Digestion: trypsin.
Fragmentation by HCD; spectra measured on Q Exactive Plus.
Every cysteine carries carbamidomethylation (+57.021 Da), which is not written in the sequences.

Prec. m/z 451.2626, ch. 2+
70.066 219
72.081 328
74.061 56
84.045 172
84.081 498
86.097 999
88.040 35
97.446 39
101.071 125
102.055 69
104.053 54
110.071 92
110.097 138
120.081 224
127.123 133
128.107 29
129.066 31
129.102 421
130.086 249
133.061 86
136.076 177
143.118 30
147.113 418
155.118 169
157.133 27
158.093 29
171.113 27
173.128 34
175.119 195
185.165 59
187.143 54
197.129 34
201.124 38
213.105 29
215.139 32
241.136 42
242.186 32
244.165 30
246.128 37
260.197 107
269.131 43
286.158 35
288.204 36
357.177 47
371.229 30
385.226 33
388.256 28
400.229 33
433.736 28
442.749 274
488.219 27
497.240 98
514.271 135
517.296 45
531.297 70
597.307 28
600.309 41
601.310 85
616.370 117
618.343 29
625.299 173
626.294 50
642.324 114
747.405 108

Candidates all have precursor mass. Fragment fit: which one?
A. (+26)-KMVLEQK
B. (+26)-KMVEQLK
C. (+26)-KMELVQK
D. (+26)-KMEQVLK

B, sequence (+26)-KMVEQLK.

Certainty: 90%
Peak identities:
86.097	imm(L/I)
84.081	imm(K-NH3)
129.102	y1-H2O
147.113	y1
72.081	imm(V)
442.749	parent-NH3++
130.086	y1-NH3
625.299	b5-NH3
84.045	imm(E-H2O)
155.118	b1
514.271	b4
127.123	a1
101.071	imm(Q)
616.370	y5
642.324	b5
747.405	y6
260.197	y2
497.240	b4-NH3
102.055	imm(E)
104.053	imm(M)
357.177	internal-VEQ
517.296	y4
269.131	b2-NH3
286.158	b2
385.226	b3
242.186	y2-H2O
371.229	y3-NH3
388.256	y3
488.219	internal-MVEQ